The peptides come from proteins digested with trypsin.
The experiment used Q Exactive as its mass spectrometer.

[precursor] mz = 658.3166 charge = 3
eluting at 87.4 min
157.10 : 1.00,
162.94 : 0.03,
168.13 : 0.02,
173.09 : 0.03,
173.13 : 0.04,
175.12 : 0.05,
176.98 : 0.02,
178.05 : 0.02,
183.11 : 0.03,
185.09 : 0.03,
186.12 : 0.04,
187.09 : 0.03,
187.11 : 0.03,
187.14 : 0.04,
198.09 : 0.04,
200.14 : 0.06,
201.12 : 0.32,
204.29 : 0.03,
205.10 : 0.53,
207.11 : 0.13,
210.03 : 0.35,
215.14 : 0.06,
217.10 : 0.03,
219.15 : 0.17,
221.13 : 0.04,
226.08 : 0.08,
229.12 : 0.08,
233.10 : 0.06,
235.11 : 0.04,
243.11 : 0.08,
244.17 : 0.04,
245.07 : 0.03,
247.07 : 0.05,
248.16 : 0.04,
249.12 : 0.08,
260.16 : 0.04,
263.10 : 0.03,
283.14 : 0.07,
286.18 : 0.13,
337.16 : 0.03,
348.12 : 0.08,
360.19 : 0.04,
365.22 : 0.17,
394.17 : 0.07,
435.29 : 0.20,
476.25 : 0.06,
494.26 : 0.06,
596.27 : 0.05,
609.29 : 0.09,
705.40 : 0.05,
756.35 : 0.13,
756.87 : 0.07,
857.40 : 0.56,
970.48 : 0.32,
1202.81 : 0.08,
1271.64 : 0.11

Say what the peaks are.
mz,ion
365.22,y3
183.11,y3 2+
494.26,y4
609.29,y5
756.35,y6
857.40,y7
970.48,y8
756.87,y13 2+
233.10,b2
348.12,b3
200.14,y2-H2O
201.12,y2-NH3
476.25,y4-H2O
205.10,a2

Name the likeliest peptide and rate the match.
TMDLNQDGKITFDEFAK 99%

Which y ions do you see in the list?
y3, y4, y5, y6, y7, y8 and y13.

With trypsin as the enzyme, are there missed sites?
The missed-cleavage count is 1, with no cut after K9.

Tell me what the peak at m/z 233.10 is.
Ion: b2. m/z: 233.10. Corresponds to the first 2 residues (TM), charge 1+.

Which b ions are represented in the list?
b2 and b3.